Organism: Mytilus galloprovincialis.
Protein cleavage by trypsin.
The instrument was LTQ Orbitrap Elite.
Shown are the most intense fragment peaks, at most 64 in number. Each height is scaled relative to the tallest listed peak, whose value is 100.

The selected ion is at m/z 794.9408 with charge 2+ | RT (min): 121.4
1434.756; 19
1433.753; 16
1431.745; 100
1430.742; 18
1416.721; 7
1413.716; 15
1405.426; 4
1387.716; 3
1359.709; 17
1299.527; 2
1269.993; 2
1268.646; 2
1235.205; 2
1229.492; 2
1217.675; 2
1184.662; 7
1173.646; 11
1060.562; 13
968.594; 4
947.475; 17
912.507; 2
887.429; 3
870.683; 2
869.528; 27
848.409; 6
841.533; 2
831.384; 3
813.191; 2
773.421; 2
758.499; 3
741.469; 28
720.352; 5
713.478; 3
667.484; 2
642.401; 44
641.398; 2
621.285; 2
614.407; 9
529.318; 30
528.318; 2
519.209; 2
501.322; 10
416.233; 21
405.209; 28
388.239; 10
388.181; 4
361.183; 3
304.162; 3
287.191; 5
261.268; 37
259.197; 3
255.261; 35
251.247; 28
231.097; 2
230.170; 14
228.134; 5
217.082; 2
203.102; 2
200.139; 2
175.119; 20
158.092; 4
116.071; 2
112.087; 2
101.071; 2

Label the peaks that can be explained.
y1 = 175.119 | y2 = 304.162 | y3 = 405.209 | y5 = 621.285 | y6 = 720.352 | y7 = 848.409 | y8 = 947.475 | y9 = 1060.562 | y10 = 1173.646 | b1 = 287.191 | b2 = 416.233 | b3 = 529.318 | b4 = 642.401 | b5 = 741.469 | b6 = 869.528 | b7 = 968.594 | b9 = 1184.662 | y1-17 = 158.092 | y3-17 = 388.181 | y7-17 = 831.384 | a1 = 259.197 | a2 = 388.239 | a3 = 501.322 | a4 = 614.407 | a5 = 713.478 | a6 = 841.533 | internal-VQ-28 = 200.139 | internal-TE-28 = 203.102 | internal-TD = 217.082 | internal-VQ = 228.134 | internal-TE = 231.097 | imm(Q) = 101.071 | imm(R-17) = 112.087 | intact tag = 230.170

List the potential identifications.
(+229.16)-GELIVQVTDTER, probability 99%

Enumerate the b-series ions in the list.
b1, b2, b3, b4, b5, b6, b7 and b9.

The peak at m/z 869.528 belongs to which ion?
m/z: 869.528 | Ion: b6 | Description: the first 6 residues (GELIVQ), charge 1+

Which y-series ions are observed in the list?
y1, y2, y3, y5, y6, y7, y8, y9 and y10.